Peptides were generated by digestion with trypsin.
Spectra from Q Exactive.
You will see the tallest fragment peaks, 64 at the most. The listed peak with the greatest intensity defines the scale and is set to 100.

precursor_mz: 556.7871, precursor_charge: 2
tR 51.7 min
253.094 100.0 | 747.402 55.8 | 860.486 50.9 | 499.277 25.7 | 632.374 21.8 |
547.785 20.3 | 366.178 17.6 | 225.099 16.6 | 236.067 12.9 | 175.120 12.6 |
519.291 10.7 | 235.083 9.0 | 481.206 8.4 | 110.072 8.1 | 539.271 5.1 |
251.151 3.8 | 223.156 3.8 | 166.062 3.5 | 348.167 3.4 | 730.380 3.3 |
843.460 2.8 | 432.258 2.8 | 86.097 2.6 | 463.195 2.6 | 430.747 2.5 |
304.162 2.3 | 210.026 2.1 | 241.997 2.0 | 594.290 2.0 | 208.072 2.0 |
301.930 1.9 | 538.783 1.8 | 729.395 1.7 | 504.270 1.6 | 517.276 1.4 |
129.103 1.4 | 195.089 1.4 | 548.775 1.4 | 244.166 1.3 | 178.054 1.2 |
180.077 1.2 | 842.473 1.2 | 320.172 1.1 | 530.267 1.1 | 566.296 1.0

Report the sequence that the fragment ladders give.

The precursor at m/z 556.7871 with charge 2+ has a neutral mass of 1111.560 Da.

y ladder, read from the C-terminal end, beginning with water plus a proton (19.018):
y1 175.120: +156.102 = R
y2 304.162: +129.042 = E
y3 432.258: +128.096 = K
y4 519.291: +87.033 = S
y5 632.374: +113.083 = L/I
y6 747.402: +115.028 = D
y7 860.486: +113.084 = L/I
Last y ion to MH+: 252.08 = a mass that would fit D + H

b series, N-terminal residue first, counted from a proton (1.007):
b2 253.094: +252.087 = a mass that would fit D + H
b3 366.178: +113.084 = L/I
b4 481.206: +115.028 = D
b5 594.290: +113.084 = L/I

Result: [252.087 Da]LDLSKER, incomplete where a mass is shown. L stands for leucine or isoleucine, which have the same mass.

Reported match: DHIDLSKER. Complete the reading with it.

Gap 252.087 -> DH (252.086)
The whole peptide comes to 1111.562 Da, against 1111.560 measured.

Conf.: very strong
Peak labels: imm. L/I (86.097), imm. H (110.072), y1 (175.120), int(HI-CO) (223.156), a2 (225.099), b2-H2O (235.083), int(HI) (251.151), b2 (253.094), y2 (304.162), b3-H2O (348.167), b3 (366.178), y7²⁺ (430.747), y3 (432.258), b4-H2O (463.195), b4 (481.206), y8²⁺ (499.277), y4 (519.291), precursor-H2O²⁺ (547.785), a5 (566.296), b5 (594.290), y5 (632.374), y6-H2O (729.395), y6-NH3 (730.380), y6 (747.402), y7-H2O (842.473), y7-NH3 (843.460), y7 (860.486)